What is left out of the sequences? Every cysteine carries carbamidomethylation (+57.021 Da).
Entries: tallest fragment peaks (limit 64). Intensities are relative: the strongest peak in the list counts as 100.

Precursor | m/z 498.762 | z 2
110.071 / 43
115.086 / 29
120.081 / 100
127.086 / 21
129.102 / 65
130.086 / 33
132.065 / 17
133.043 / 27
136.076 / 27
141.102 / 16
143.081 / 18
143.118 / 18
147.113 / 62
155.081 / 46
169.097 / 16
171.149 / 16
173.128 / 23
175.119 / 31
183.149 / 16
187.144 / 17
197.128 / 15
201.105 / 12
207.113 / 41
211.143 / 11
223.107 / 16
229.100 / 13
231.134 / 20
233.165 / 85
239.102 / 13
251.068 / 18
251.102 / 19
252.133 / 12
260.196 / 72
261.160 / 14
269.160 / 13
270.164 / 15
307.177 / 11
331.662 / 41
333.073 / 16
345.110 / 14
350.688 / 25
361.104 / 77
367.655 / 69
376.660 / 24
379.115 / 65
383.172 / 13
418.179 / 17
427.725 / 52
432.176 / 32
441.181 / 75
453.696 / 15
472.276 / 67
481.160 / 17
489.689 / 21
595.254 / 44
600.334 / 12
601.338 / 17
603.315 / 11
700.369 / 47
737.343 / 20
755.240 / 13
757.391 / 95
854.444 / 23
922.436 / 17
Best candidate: AAPGPMPDLK (confidence 99%)
Modified residues: none; Elemental formula: C44H73N11O13S; Calculated monoisotopic mass: 995.5110 Da; Intensity explained: 37%; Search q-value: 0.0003; Taxon: Bos taurus; Peptide ends: one end was not made by the enzyme; Stretches of unproven order: P7-D8
Interpreted peaks:
110.071 / 43 "?"
115.086 / 29 "a2"
120.081 / 100 "?"
127.086 / 21 "?"
129.102 / 65 "y1-H2O"
130.086 / 33 "y1-NH3"
132.065 / 17 "?"
133.043 / 27 "?"
136.076 / 27 "?"
141.102 / 16 "?"
143.081 / 18 "b2"
143.118 / 18 "?"
147.113 / 62 "y1"
155.081 / 46 "?"
169.097 / 16 "?"
171.149 / 16 "?"
173.128 / 23 "?"
175.119 / 31 "?"
183.149 / 16 "?"
187.144 / 17 "?"
197.128 / 15 "?"
201.105 / 12 "?"
207.113 / 41 "?"
211.143 / 11 "?"
223.107 / 16 "?"
229.100 / 13 "?"
231.134 / 20 "?"
233.165 / 85 "?"
239.102 / 13 "?"
251.068 / 18 "?"
251.102 / 19 "?"
252.133 / 12 "int PGP"
260.196 / 72 "y2"
261.160 / 14 "?"
269.160 / 13 "?"
270.164 / 15 "?"
307.177 / 11 "?"
331.662 / 41 "?"
333.073 / 16 "?"
345.110 / 14 "?"
350.688 / 25 "y6++"
361.104 / 77 "?"
367.655 / 69 "?"
376.660 / 24 "?"
379.115 / 65 "?"
383.172 / 13 "int PGPM"
418.179 / 17 "?"
427.725 / 52 "y8++"
432.176 / 32 "?"
441.181 / 75 "int PMPD"
453.696 / 15 "?"
472.276 / 67 "y4"
481.160 / 17 "?"
489.689 / 21 "?"
595.254 / 44 "int PGPMPD"
600.334 / 12 "?"
601.338 / 17 "?"
603.315 / 11 "y5"
700.369 / 47 "y6"
737.343 / 20 "?"
755.240 / 13 "?"
757.391 / 95 "y7"
854.444 / 23 "y8"
922.436 / 17 "?"

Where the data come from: The specimen is from Bos taurus. Limited proteolysis coupled to mass spectrometry (LiP-MS) was used to map structural changes in the rod cyclic nucleotide-gated channel when it binds calmodulin, directly in native bovine rod outer segment membranes. Membrane suspensions were incubated with increasing amounts of calmodulin (0-3 ug) and briefly digested with proteinase K (LiP), or mock-treated with water as trypsin-only controls, in quadruplicates. Recorded for this sample: material: rod outer segment membranes. Digestion enzyme: trypsin. Mass spectrometer Orbitrap Exploris 480, fragmentation HCD.